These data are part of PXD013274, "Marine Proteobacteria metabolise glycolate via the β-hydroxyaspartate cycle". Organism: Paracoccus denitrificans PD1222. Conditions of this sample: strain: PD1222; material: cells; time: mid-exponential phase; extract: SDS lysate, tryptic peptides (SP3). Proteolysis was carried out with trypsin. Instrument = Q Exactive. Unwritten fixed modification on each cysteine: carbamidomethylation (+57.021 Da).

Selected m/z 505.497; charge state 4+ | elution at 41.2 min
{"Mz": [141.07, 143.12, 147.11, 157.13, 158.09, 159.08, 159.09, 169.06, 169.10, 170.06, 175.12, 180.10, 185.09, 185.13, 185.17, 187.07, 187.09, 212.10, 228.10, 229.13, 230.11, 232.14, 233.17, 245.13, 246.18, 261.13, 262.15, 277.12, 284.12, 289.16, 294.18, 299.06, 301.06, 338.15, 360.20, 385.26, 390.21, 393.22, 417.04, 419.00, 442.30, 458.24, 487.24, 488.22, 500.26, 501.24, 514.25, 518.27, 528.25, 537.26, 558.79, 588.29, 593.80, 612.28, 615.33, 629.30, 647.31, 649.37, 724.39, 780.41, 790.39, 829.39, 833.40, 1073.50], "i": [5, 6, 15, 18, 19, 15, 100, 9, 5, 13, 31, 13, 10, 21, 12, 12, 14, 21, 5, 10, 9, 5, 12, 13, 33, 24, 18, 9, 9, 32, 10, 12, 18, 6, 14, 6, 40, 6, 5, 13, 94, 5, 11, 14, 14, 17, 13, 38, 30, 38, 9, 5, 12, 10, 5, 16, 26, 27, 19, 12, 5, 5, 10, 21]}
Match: EAHLHTTGPEIWEQTGGR, very strong
Modified residues: none
Bonds covered: 11 of 17
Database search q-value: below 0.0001
Taxon: Paracoccus denitrificans
Observed mass: 2017.959 Da
Stretches of unproven order: E1-H3, L4-H5, G8-E10
Fragment ions:
internal-TG-H2O 141.07
y1-NH3 158.09
internal-TG 159.08
imm. W 159.09
y1 175.12
internal-QT-H2O 212.10
internal-QT 230.11
y2 232.14
internal-GPE 284.12
y3 289.16
b3 338.15
y4 390.21
y5-H2O 500.26
b13+++ 501.24
y5 518.27
b10-H2O++ 528.25
b10++ 537.26
b5 588.29
b11++ 593.80
y6-H2O 629.30
y6 647.31
b7 790.39
b8-H2O 829.39
y7 833.40
b10 1073.50